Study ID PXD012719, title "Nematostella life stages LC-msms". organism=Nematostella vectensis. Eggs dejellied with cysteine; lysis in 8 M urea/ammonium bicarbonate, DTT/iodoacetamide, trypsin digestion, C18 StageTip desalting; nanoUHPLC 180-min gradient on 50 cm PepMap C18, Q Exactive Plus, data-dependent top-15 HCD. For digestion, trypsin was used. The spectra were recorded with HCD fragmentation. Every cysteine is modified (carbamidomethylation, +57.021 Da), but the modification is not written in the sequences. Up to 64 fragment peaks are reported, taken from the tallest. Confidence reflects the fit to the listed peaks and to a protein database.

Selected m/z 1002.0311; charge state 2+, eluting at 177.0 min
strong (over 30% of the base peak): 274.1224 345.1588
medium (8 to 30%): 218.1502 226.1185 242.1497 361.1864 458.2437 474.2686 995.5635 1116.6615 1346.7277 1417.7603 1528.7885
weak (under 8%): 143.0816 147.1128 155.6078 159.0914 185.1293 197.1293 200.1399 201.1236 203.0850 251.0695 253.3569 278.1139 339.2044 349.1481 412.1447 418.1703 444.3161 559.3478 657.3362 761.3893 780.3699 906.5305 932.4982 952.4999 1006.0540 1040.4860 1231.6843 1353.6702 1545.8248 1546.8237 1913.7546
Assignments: [(147.1128, "y1"), (218.1502, "y2"), (444.3161, "y4"), (559.3478, "y5"), (906.5305, "y8"), (1116.6615, "y10"), (1231.6843, "y11"), (1346.7277, "y12"), (1417.7603, "y13"), (1545.8248, "y14"), (143.0816, "b1"), (274.1224, "b2"), (345.1588, "b3"), (458.2437, "b4"), (657.3362, "b6"), (200.1399, "y2-H2O"), (201.1236, "y2-NH3"), (1528.7885, "y14-NH3"), (185.1293, "internal AI"), (203.0850, "internal MA"), (242.1497, "internal IQ"), (1546.8237, "y14 isotope")]
Peptide matches:
- (+43.01)-VMAIQADDPISFLDLLAK | 0.80